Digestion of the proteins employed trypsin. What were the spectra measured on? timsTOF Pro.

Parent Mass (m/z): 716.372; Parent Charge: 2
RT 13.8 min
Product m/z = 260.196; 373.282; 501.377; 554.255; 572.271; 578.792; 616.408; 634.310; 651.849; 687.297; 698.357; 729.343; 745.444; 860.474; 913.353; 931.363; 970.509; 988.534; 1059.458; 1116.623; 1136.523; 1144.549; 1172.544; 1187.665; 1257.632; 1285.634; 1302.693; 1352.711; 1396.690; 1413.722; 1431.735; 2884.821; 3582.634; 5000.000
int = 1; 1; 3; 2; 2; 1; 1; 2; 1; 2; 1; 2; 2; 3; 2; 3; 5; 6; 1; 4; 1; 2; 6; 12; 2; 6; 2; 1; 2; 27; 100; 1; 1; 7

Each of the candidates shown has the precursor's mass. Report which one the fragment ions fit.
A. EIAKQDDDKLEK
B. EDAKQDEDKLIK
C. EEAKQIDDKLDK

B.

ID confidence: very strong
What each peak is: 260.20 -> y2+; 373.28 -> y3+; 501.38 -> y4+; 616.41 -> y5+; 745.44 -> y6+; 860.47 -> y7+; 988.53 -> y8+; 1116.62 -> y9+; 1187.67 -> y10+; 1302.69 -> y11+; 651.85 -> y11++; 572.27 -> b5+; 687.30 -> b6+; 931.36 -> b8+; 1059.46 -> b9+; 1172.54 -> b10+; 1285.63 -> b11+; 554.26 -> b5-H2O+; 913.35 -> b8-H2O+; 634.31 -> b11-H2O++; 1144.55 -> a10+; 1257.63 -> a11+; 1431.74 -> prec+